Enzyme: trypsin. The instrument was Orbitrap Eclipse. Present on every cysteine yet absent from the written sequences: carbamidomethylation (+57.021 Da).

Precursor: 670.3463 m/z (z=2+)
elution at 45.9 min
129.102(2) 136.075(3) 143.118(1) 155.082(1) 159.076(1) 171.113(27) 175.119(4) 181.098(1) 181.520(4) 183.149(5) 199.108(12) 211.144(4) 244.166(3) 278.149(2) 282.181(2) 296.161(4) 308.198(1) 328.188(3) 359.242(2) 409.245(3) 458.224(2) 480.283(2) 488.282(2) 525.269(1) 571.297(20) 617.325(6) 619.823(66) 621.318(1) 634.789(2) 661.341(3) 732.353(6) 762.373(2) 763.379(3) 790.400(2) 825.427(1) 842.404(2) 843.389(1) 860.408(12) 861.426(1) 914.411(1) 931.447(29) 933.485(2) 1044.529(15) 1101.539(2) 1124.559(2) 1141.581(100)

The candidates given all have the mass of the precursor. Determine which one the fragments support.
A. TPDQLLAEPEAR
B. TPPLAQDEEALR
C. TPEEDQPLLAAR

Answer: B
Ion matches (b and y): 5 for A, 15 for B and 5 for C.

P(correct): 99%
Matched peaks:
- 175.119: y1
- 359.242: y3
- 488.282: y4
- 617.325: y5
- 732.353: y6
- 860.408: y7
- 931.447: y8
- 1044.529: y9
- 1141.581: y10
- 571.297: y10 2+
- 619.823: y11 2+
- 199.108: b2
- 296.161: b3
- 409.245: b4
- 480.283: b5
- 842.404: y7-H2O
- 843.389: y7-NH3
- 914.411: y8-NH3
- 1124.559: y10-NH3
- 181.098: b2-H2O
- 278.149: b3-H2O
- 171.113: a2
- 661.341: prec-H2O 2+
- 183.149: int(PL-CO)
- 211.144: int(PL)
- 282.181: int(PLA)
- 308.198: int(PPL)
- 525.269: int(PLAQD)